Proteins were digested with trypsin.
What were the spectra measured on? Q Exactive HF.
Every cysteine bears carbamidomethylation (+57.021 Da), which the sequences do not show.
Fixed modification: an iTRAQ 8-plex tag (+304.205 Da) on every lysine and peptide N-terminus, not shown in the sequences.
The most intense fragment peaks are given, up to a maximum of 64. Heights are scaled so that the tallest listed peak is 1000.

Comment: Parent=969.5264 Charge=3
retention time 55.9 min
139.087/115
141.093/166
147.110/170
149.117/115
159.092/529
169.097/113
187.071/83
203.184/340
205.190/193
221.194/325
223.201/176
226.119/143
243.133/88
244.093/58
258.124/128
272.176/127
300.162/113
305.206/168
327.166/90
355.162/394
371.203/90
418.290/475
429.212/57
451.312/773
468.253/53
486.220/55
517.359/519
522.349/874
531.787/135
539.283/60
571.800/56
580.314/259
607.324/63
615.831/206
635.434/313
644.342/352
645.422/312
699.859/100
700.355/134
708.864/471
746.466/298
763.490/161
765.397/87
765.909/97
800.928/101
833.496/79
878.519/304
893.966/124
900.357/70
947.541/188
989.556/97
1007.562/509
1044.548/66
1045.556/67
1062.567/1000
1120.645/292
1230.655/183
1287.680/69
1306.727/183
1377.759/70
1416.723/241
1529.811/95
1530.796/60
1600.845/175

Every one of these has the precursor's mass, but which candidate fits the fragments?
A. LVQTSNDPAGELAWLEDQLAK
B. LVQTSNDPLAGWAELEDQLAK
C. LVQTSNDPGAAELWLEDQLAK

Answer: A

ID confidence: confident, 99%
Peaks accounted for: 159.092 imm(W); 169.097 int. PA; 187.071 int. GE; 226.119 int. PAG; 243.133 int. EL; 244.093 int. DQ; 258.124 int. AW; 371.203 int. LAW; 418.290 b1; 429.212 int. WLE; 451.312 y1; 517.359 b2; 522.349 y2; 635.434 y3; 645.422 b3; 746.466 b4; 763.490 y4; 833.496 b5; 878.519 y5; 947.541 b6; 989.556 y6-H2O; 1007.562 y6; 1044.548 b7-H2O; 1045.556 b7-NH3; 1062.567 b7; 1120.645 y7; 1230.655 b9; 1287.680 b10; 1306.727 y8; 1377.759 y9; 1416.723 b11; 1529.811 b12; 1600.845 b13